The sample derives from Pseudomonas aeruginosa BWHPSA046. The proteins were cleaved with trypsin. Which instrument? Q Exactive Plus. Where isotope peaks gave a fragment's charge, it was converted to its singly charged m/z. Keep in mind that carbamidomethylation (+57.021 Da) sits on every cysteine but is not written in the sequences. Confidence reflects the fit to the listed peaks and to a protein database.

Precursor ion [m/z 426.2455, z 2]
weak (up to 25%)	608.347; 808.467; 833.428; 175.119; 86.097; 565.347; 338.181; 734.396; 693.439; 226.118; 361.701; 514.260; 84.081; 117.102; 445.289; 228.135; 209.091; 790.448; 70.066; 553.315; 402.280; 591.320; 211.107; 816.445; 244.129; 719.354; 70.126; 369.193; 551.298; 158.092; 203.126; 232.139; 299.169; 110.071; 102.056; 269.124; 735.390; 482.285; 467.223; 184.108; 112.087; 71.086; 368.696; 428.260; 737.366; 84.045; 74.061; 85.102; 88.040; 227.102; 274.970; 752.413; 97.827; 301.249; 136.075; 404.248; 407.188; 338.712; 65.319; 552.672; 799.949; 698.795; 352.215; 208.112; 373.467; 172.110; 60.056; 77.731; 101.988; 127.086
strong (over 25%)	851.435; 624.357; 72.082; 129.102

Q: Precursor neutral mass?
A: Subtract 1.00728 from the m/z and multiply the result by 2: 850.476 Da.

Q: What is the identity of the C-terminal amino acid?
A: R, that is, arginine.

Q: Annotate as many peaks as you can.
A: 175.119 y1 +R | 232.139 y2 +G | 369.193 y3 +H | 482.285 y4 +L | 553.315 y5 +A | 624.357 y6 +A | 752.413 y7 +Q | 228.135 b2 +VQ | 299.169 b3 +A | 158.092 y1-NH3 | 735.390 y7-NH3 | 211.107 b2-NH3 | 72.082 Imm-V | 84.045 Imm-Q-NH3 | 86.097 Imm-L/I | 110.071 Imm-H | 112.087 Imm-R-NH3

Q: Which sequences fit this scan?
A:
1) VQAALHGR (confidence 99%)

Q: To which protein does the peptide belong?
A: Glycerol-3-phosphate dehydrogenase [NAD(P)+] (gpsA, Q9I3A8), residues 164 to 171.